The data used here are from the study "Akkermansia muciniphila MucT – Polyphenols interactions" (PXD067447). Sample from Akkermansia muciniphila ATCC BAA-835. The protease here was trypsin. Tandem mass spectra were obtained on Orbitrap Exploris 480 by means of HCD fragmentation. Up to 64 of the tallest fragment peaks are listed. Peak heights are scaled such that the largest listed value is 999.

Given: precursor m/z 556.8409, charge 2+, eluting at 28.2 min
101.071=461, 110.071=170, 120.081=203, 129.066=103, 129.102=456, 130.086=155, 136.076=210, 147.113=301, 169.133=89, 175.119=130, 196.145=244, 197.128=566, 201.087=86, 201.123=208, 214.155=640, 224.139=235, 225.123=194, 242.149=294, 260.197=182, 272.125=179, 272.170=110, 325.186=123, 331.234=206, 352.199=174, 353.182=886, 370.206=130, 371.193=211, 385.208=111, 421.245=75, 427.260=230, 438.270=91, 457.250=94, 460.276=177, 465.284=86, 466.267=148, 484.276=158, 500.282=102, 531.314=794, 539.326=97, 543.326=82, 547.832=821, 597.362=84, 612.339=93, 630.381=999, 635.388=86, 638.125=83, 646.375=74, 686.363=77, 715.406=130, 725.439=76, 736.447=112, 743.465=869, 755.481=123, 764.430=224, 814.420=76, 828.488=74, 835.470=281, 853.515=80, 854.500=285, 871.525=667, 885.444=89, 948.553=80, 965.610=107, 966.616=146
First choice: QLQIVAEAIK
Assignment confidence: 0.99
Competing matches: none in contention
Modified residues: none
Formula: C50H89N13O15
Theoretical neutral mass: 1111.6601 Da
Intensity explained: 72%
Source protein: OmpA/MotB domain protein (Amuc_0682, B2UPY4)
Order taken from the database: Q1-L2
Peak assignments:
101.071=461 (a1), 110.071=170 (?), 120.081=203 (?), 129.066=103 (?), 129.102=456 (y1-H2O), 130.086=155 (y1-NH3), 136.076=210 (?), 147.113=301 (y1), 169.133=89 (?), 175.119=130 (?), 196.145=244 (?), 197.128=566 (?), 201.087=86 (int. AE), 201.123=208 (?), 214.155=640 (a2), 224.139=235 (b2-H2O), 225.123=194 (b2-NH3), 242.149=294 (b2), 260.197=182 (y2), 272.125=179 (int. AEA), 272.170=110 (?), 325.186=123 (?), 331.234=206 (y3), 352.199=174 (b3-H2O), 353.182=886 (b3-NH3), 370.206=130 (b3), 371.193=211 (int. VAEA), 385.208=111 (int. AEAI), 421.245=75 (?), 427.260=230 (y8-H2O++), 438.270=91 (?), 457.250=94 (?), 460.276=177 (y4), 465.284=86 (b4-H2O), 466.267=148 (b4-NH3), 484.276=158 (?), 500.282=102 (?), 531.314=794 (y5), 539.326=97 (?), 543.326=82 (?), 547.832=821 (precursor-H2O++), 597.362=84 (?), 612.339=93 (?), 630.381=999 (y6), 635.388=86 (b6-H2O), 638.125=83 (?), 646.375=74 (?), 686.363=77 (?), 715.406=130 (?), 725.439=76 (?), 736.447=112 (?), 743.465=869 (y7), 755.481=123 (?), 764.430=224 (b7-H2O), 814.420=76 (?), 828.488=74 (?), 835.470=281 (b8-H2O), 853.515=80 (y8-H2O), 854.500=285 (y8-NH3), 871.525=667 (y8), 885.444=89 (?), 948.553=80 (b9-H2O), 965.610=107 (?), 966.616=146 (?)